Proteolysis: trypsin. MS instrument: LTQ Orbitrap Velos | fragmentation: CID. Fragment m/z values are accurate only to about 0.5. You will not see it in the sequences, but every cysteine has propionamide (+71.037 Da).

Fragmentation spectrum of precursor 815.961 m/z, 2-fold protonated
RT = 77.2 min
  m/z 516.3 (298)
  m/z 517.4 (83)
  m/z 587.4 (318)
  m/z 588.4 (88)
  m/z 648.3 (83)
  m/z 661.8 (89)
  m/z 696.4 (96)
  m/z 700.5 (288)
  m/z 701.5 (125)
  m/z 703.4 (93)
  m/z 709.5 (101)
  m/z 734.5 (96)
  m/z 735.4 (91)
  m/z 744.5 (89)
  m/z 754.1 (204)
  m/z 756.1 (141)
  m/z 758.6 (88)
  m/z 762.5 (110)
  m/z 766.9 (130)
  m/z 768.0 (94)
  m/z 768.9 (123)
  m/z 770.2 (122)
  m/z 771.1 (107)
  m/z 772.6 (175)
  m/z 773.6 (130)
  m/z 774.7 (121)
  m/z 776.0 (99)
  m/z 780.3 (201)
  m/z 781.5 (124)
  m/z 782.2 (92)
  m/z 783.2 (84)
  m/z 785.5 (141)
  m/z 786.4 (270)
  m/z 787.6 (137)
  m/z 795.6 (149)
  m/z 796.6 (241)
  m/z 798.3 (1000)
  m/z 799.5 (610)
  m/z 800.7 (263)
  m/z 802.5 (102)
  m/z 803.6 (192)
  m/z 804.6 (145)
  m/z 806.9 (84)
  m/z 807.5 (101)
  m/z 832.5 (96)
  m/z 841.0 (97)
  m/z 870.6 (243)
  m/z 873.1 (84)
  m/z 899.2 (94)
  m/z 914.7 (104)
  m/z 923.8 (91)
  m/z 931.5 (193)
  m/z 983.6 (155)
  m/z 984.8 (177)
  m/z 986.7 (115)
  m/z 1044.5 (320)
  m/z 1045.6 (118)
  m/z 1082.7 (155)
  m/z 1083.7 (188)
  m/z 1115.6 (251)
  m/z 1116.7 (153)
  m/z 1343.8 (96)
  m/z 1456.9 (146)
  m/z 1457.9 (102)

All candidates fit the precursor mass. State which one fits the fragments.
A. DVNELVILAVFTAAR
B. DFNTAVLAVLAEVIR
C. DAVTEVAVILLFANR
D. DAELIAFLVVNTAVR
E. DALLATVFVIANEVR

B
Matched b and y ions: 5 for A, 15 for B, 5 for C, 3 for D and 6 for E.

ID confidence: confident, 99%
Fragment ions:
y7 799.5
b10 1044.5
y5 587.4
y4 516.3
y6 700.5
b11 1115.6
y8 870.6
b9 931.5
y10 1082.7
y9 983.6
b11 M+1 1116.7
b14 1456.9
y6 M+1 701.5
b10 M+1 1045.6
b14 M+1 1457.9
b13 1343.8
b8 832.5
y5 M+1 588.4
y14++ 758.6
prec-H2O++ 806.9
b6 648.3
y4 M+1 517.4